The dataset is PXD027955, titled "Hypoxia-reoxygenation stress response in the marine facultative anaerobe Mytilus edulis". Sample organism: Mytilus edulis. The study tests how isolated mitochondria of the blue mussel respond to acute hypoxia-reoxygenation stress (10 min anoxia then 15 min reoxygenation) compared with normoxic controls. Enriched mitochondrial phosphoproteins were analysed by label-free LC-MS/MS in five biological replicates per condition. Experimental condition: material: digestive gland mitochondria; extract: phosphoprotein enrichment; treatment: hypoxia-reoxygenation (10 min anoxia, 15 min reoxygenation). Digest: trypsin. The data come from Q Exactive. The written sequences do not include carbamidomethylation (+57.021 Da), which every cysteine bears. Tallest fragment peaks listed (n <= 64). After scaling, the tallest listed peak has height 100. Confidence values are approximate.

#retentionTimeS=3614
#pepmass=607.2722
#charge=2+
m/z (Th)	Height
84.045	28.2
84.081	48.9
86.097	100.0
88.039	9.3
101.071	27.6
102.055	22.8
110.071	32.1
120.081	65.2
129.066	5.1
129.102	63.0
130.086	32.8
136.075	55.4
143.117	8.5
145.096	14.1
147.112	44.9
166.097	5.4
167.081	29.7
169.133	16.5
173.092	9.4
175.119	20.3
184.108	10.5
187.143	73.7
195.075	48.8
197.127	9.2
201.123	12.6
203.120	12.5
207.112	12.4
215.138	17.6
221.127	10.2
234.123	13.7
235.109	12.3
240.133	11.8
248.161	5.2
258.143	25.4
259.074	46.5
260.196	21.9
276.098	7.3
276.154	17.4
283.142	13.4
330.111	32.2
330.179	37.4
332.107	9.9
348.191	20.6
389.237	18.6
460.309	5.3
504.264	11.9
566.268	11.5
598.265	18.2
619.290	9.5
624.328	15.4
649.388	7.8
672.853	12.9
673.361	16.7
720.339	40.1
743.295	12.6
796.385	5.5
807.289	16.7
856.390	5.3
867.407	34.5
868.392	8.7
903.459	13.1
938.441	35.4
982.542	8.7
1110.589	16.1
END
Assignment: QM(ox)AFTDDLEK
Probability correct: 99%
Runners-up: none
Precursor mass error: -2.8 ppm
Intensity explained: 53%
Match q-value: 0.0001
From protein: Eukaryotic translation initiation factor 5 (MEDL_11671, A0A8S3QMP5)
Order not fixed by the main ion series: Q1-M2
Fragment assignments: 147.112 y1+, 276.154 y2+, 389.237 y3+, 504.264 y4+, 619.290 y5+, 720.339 y6+, 867.407 y7+, 938.441 y8+, 276.098 b2+, 129.102 y1-H2O+, 130.086 y1-NH3+, 258.143 y2-H2O+, 259.074 b2-NH3+, 330.111 b3-NH3+, 807.289 b7-H2O+, 101.071 a1+, 598.265 prec-H2O++, 332.107 int(TDD), 84.045 imm. E-H2O, 84.081 imm. K-NH3, 86.097 imm. L/I, 88.039 imm. D, 102.055 imm. E, 120.081 imm. F